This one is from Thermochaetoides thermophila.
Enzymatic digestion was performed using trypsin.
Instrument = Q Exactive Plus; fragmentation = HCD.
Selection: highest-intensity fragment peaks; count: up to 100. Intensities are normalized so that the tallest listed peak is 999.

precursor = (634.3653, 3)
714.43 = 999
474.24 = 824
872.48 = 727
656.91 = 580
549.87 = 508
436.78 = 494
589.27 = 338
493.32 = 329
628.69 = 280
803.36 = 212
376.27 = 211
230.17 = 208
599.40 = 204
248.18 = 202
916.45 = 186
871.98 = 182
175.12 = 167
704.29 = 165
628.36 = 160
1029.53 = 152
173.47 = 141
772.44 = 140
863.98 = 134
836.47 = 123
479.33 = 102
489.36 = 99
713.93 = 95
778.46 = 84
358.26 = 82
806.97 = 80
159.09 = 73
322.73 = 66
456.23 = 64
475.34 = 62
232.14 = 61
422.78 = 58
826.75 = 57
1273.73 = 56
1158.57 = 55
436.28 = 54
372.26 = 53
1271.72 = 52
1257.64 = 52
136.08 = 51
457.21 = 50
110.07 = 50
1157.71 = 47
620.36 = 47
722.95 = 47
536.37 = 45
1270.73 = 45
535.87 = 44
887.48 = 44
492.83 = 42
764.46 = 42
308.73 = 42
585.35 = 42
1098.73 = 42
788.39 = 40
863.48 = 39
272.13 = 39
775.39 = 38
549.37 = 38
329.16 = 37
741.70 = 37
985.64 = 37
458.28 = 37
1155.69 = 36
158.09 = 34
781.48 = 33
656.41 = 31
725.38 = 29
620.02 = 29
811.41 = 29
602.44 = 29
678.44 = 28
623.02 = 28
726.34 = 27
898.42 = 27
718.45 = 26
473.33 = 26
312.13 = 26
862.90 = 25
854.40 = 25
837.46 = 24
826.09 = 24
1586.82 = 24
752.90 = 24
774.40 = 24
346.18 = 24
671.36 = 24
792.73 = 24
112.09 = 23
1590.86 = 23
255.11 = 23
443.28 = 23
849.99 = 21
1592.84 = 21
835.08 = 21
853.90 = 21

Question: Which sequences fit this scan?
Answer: [TMT6plex]-GK[TMT6plex]VEILVN[Deamidated]DQGNR
Estimated confidence: 99%
Not ruled out: nothing close

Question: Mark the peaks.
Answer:
175.12 → y1
346.18 → y3
474.24 → y4
589.27 → y5
704.29 → y6
803.36 → y7
916.45 → y8
1029.53 → y9
1158.57 → y10
1257.64 → y11
322.73 → b2++
372.26 → b3++
436.78 → b4++
985.64 → b5
493.32 → b5++
1098.73 → b6
549.87 → b6++
599.40 → b7++
656.91 → b8++
714.43 → b9++
778.46 → b10++
806.97 → b11++
158.09 → y1-NH3
272.13 → y2-NH3
329.16 → y3-NH3
456.23 → y4-H2O
457.21 → y4-NH3
628.36 → parent-H2O+++
628.69 → parent-NH3+++
112.09 → imm. R-NH3
230.17 → cleaved tag

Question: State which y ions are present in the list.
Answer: y1, y3, y4, y5, y6, y7, y8, y9, y10 and y11.

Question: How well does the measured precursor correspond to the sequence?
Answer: Computed m/z 634.3667, giving -2.3 ppm error.